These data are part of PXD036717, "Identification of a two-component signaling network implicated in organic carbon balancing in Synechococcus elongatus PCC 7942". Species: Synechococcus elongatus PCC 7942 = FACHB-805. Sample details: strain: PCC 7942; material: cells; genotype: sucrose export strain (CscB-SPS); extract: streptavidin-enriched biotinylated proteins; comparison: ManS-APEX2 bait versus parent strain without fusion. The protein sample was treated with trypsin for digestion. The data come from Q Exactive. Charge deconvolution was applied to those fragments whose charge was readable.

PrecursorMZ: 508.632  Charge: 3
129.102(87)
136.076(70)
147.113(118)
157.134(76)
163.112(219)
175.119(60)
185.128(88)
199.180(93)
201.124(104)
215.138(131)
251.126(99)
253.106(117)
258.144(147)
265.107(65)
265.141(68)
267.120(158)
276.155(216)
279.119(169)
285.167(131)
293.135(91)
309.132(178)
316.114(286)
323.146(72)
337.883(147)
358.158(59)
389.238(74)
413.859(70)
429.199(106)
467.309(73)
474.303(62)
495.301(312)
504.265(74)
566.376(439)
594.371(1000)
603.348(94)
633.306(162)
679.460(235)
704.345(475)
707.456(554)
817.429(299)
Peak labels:
- y1+, 147.113
- y2+, 276.155
- y3+, 389.238
- y4+, 504.265
- y5+, 633.306
- y6+, 704.345
- y7+, 817.429
- b3+, 285.167
- b5+, 495.301
- b6+, 594.371
- b7+, 707.456
- y1-H2O+, 129.102
- y2-H2O+, 258.144
- a5+, 467.309
- a6+, 566.376
- a7+, 679.460
- internal-IA-CO, 157.134
- internal-IA, 185.128
- internal-AED, 316.114
- internal-EDI, 358.158
- internal-IAED, 429.199
Candidate peptides:
* AGRPLVIIAEDIEK	0.99
Modified residues: none
Elemental formula: C68H118N18O21
Monoisotopic mass: 1522.8719 Da
Share of listed intensity explained: 71%
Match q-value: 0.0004
Order not shown by the fragments: A1-R3, P4-L5